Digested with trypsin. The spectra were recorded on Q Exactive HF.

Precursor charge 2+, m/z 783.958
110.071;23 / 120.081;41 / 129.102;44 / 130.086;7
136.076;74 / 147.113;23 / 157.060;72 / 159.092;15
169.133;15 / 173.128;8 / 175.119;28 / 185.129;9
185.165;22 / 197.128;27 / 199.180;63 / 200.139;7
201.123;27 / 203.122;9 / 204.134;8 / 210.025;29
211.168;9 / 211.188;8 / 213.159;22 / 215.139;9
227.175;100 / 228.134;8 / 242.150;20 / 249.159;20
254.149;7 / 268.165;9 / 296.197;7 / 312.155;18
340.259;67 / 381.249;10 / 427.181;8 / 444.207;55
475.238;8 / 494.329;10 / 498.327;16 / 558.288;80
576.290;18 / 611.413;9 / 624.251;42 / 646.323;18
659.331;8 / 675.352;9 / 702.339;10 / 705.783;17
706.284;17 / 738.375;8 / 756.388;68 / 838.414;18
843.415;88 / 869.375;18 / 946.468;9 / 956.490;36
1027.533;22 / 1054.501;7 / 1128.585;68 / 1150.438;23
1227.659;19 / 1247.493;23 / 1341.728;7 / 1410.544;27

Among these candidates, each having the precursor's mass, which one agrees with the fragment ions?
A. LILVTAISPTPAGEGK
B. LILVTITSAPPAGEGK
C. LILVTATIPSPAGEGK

Answer: A

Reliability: 0.99
Peak identities: b2 227.18 | y9 843.42 | y6 558.29 | y8 756.39 | y12 1128.59 | b3 340.26 | a2 199.18 | y5-NH3 444.21 | y1-H2O 129.10 | internal-VT 201.12 | y1 147.11 | y11 1027.53 | internal-LV 213.16 | internal-LV-CO 185.17 | y13 1227.66 | internal-AI 185.13 | b6 611.41 | y2 204.13 | y7 659.33 | internal-VT-CO 173.13 | y8-H2O 738.38 | y1-NH3 130.09